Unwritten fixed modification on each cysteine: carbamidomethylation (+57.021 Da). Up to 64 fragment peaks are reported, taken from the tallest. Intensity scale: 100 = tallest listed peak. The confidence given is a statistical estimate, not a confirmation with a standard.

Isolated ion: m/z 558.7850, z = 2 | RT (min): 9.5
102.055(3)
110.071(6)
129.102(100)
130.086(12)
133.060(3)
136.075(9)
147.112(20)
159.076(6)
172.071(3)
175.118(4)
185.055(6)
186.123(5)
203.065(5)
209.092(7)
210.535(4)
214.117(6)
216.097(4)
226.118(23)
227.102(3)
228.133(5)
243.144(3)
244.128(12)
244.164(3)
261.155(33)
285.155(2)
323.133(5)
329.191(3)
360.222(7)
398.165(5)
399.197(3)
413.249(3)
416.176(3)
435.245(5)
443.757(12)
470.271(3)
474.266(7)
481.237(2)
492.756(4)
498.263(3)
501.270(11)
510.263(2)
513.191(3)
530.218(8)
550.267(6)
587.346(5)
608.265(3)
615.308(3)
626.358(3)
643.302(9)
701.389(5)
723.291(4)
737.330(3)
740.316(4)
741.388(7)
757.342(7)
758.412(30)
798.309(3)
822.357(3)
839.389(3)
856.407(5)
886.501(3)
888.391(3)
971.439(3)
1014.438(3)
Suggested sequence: DDKGNINVNK
Confidence in the match: 99%
PTMs: none | Calculated monoisotopic mass: 1115.5571 Da | Mass error: -1.5 ppm | Explained intensity: 74% | Backbone bonds with an ion: 9 of 9 | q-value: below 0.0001
Peaks accounted for:
y(1)-H2O: 129.102
y(1)-NH3: 130.086
y(1): 147.112
internal GN: 172.071
internal KG: 186.123
a(2): 203.065
internal NV: 214.117
internal NI: 228.133
y(2)-H2O: 243.144
y(2)-NH3: 244.128
y(2): 261.155
internal GNI: 285.155
y(3): 360.222
b(4)-H2O: 398.165
internal GNIN: 399.197
internal KGNI: 413.249
b(4): 416.176
y(8)-NH3++: 435.245
y(8)++: 443.757
y(4): 474.266
y(9)-NH3++: 492.756
y(9)++: 501.270
b(5)-NH3: 513.191
b(5): 530.218
prec-NH3++: 550.267
y(5): 587.346
a(6): 615.308
b(6): 643.302
y(6): 701.389
b(7)-NH3: 740.316
y(7)-NH3: 741.388
b(7): 757.342
y(7): 758.412
b(8)-NH3: 839.389
b(8): 856.407
y(8): 886.501

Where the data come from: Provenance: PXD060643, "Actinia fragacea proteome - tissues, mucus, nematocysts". Sample organism: Actinia fragacea. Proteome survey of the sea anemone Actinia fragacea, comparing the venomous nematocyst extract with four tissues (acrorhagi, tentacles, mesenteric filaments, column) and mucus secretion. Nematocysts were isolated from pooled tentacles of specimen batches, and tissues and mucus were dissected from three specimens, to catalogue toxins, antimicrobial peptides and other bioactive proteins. The sample: material: nematocysts; extract: SDT buffer protein extract, trypsin digest. The protein sample was treated with trypsin for digestion. Spectra were acquired on Q Exactive HF.